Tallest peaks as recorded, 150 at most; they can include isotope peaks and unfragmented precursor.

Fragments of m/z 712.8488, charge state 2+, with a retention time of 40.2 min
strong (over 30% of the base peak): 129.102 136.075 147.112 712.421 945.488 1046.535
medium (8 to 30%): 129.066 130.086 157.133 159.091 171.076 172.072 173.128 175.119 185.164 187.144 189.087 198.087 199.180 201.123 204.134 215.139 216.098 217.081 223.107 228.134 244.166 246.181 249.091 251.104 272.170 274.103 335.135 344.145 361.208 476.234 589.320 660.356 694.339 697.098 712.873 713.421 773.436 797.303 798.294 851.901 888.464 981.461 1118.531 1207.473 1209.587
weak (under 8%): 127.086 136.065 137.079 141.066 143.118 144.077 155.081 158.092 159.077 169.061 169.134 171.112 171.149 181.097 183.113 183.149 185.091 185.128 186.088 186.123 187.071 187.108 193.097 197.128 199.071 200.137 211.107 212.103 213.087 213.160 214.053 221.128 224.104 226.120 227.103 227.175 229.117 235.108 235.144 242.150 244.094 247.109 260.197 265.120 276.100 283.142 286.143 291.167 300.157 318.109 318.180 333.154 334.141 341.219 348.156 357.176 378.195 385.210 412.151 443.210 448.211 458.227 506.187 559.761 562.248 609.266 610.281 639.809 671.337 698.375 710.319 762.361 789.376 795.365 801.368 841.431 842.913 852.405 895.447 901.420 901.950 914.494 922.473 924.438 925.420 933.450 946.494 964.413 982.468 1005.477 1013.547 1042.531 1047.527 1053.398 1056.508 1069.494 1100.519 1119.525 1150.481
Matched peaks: 136.075 -> imm Y, 1046.535 -> y(10), 129.102 -> y(1)-H2O, 945.488 -> y(9), 147.112 -> y(1), 660.356 -> y(6), 216.098 -> b(3), 773.436 -> y(7), 476.234 -> y(4), 130.086 -> y(1)-NH3, 246.181 -> y(2), 589.320 -> y(5), 344.145 -> IDD internal, 274.103 -> TGD internal, 129.066 -> b(2), 198.087 -> b(3)-H2O, 888.464 -> y(8), 1209.587 -> y(11), 361.208 -> y(3), 458.227 -> y(4)-H2O, 357.176 -> GDIA internal, 639.809 -> y(12)-H2O++, 946.494 -> y(9) M+1, 137.079 -> imm Y M+1, 300.157 -> DIA internal, 443.210 -> IDDV internal
Proposed sequence: GASYTGDIAIDDVK
Estimated probability: 0.99
Other candidates: none
Modified residues: none; Molecular formula: C61H97N15O24; Precursor mass error: -0.0 ppm; Share of listed intensity explained: 33%; Bonds covered: 12 of 13; Neutral mass: 1423.683 Da; Stretches of unproven order: G1-A2

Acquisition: The digest was prepared with trypsin. For these measurements the instrument was Orbitrap Fusion Lumos.